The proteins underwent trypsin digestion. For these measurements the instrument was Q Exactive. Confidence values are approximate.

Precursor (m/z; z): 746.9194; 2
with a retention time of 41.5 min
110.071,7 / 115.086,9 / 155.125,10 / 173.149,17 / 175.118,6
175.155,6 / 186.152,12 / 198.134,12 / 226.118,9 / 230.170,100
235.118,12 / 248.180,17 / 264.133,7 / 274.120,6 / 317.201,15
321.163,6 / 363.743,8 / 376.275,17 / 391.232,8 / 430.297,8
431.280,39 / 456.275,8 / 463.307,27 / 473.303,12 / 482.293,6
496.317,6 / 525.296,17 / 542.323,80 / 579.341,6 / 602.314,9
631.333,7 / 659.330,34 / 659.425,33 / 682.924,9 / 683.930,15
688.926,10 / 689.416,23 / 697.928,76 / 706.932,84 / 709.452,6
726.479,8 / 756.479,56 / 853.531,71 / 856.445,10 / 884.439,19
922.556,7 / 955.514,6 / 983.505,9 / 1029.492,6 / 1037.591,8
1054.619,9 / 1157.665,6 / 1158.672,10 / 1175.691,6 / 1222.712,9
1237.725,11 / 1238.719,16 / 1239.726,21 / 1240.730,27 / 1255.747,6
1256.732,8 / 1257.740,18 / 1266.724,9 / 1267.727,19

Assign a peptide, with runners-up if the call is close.
[TMT6plex]-SRS[Phospho]PPPVSK[TMT6plex], probability 99%

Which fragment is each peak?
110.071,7 [unassigned] / 115.086,9 [unassigned] / 155.125,10 [unassigned] / 173.149,17 [unassigned] / 175.118,6 [unassigned]
175.155,6 [unassigned] / 186.152,12 [unassigned] / 198.134,12 [unassigned] / 226.118,9 [unassigned] / 230.170,100 [cleaved tag]
235.118,12 [unassigned] / 248.180,17 [unassigned] / 264.133,7 [unassigned] / 274.120,6 [unassigned] / 317.201,15 [b1]
321.163,6 [unassigned] / 363.743,8 [unassigned] / 376.275,17 [y1] / 391.232,8 [internal PPPV] / 430.297,8 [unassigned]
431.280,39 [unassigned] / 456.275,8 [b2-NH3] / 463.307,27 [y2] / 473.303,12 [b2] / 482.293,6 [unassigned]
496.317,6 [unassigned] / 525.296,17 [unassigned] / 542.323,80 [b3-H3PO4] / 579.341,6 [unassigned] / 602.314,9 [unassigned]
631.333,7 [unassigned] / 659.330,34 [unassigned] / 659.425,33 [y4] / 682.924,9 [unassigned] / 683.930,15 [unassigned]
688.926,10 [unassigned] / 689.416,23 [unassigned] / 697.928,76 [precursor-H3PO4(2+)] / 706.932,84 [unassigned] / 709.452,6 [unassigned]
726.479,8 [unassigned] / 756.479,56 [y5] / 853.531,71 [y6] / 856.445,10 [unassigned] / 884.439,19 [unassigned]
922.556,7 [y7-H3PO4] / 955.514,6 [unassigned] / 983.505,9 [unassigned] / 1029.492,6 [unassigned] / 1037.591,8 [unassigned]
1054.619,9 [unassigned] / 1157.665,6 [unassigned] / 1158.672,10 [unassigned] / 1175.691,6 [unassigned] / 1222.712,9 [unassigned]
1237.725,11 [unassigned] / 1238.719,16 [unassigned] / 1239.726,21 [unassigned] / 1240.730,27 [unassigned] / 1255.747,6 [unassigned]
1256.732,8 [unassigned] / 1257.740,18 [unassigned] / 1266.724,9 [unassigned] / 1267.727,19 [unassigned]

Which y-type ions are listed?
y1, y2, y4, y5 and y6.

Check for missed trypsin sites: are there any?
The sequence shows 1: after R2.